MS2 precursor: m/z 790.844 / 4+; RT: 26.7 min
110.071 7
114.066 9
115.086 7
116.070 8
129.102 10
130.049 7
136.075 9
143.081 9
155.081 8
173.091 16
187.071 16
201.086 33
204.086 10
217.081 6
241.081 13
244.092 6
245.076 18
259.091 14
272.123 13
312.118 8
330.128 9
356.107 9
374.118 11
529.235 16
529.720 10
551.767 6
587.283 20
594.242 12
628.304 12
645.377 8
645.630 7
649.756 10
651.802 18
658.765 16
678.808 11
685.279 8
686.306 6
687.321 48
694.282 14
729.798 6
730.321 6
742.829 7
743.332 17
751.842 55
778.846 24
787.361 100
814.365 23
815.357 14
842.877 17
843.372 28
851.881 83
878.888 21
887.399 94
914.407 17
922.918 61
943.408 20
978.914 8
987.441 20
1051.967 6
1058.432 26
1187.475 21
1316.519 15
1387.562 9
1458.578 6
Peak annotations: internal AA-CO 115.086, internal AA 143.081, internal EA-CO 173.091, internal GE 187.071, internal EA 201.086, internal ED-CO 217.081, internal EE-H2O 241.081, b_3 244.092, internal ED 245.076, internal EE 259.091, internal EAA 272.123, internal EEA-H2O 312.118, internal EEA 330.128, internal EED-H2O 356.107, internal EED 374.118, b_5 529.235, b_10^2 529.720, y_9^2 551.767, y_10^2 587.283, b_11^2 594.242, b_6 628.304, b_12-H2O^2 649.756, y_11^2 651.802, b_12^2 658.765, y_12-NH3^2 678.808, b_13-H2O^2 685.279, y_12^2 687.321, b_13^2 694.282, b_14^2 729.798, y_13-NH3^2 743.332, y_13^2 751.842, y_14-NH3^2 778.846, y_14^2 787.361, b_8 814.365, y_15-H2O^2 842.877, y_15-NH3^2 843.372, y_15^2 851.881, y_16-NH3^2 878.888, y_16^2 887.399, y_17-NH3^2 914.407, y_17^2 922.918, b_9 943.408, y_18^2 987.441, y_19^2 1051.967, b_10 1058.432, b_11 1187.475, b_12 1316.519, b_13 1387.562
Candidates, best first:
1) GGEERVGEEDEEAAEAEAEAEEAERARQN: very strong
Molecular formula: C123H194N40O58
Calculated mass: 3159.3461 Da
Share of listed intensity explained: 89%
Bond coverage: 16 of 28
Protein match: Neurosecretory protein VGF (VGF, O15240)
Protein positions: 373-401
Taxon: Homo sapiens

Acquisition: The biological source of the sample is Homo sapiens. The sample: material: urine; clinical group: healthy; extract: endogenous peptide fraction (ultrafiltrate); fraction: fraction 7-9; method: LC-MS/MS, Q Exactive. Ion dissociation was performed by HCD.